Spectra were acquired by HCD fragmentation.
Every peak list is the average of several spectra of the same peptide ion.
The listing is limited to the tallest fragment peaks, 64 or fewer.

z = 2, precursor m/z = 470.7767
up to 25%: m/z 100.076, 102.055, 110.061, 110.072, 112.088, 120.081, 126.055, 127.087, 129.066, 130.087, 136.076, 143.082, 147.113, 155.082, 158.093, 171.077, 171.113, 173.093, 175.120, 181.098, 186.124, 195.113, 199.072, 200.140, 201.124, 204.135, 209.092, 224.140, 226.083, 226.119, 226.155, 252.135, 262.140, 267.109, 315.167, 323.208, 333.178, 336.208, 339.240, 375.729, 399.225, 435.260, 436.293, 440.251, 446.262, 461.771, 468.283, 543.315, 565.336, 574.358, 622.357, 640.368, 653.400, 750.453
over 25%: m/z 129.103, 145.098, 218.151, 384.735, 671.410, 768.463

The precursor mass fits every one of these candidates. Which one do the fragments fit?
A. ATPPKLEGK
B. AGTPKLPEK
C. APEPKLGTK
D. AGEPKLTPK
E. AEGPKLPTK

Chosen: A (ATPPKLEGK). Tally of matched b and y ions: 11 for A, 3 for B, 3 for C, 3 for D and 2 for E.

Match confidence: 99%
Identified fragments:
y7++	384.735
y7	768.463
y6	671.410
y1-H2O	129.103
a2	145.098
y1	147.113
b2	173.093
y2	204.135
y6++	336.208
int(PPKLE)	565.336
y1-NH3	130.087
y3	333.178
y4	446.262
parent-H2O++	461.771
y5	574.358
y7-H2O++	375.729
y6-H2O	653.400
int(PK)	226.155
int(PKLE)	468.283
int(PPK)	323.208
y7-H2O	750.453
b2-H2O	155.082
y3-H2O	315.167
Imm-E	102.055
y2-H2O	186.124
int(PPKLEG)	622.357
int(PPKL)	436.293
int(PKL)	339.240
int(PP)	195.113
b3-H2O	252.135
y8++	435.260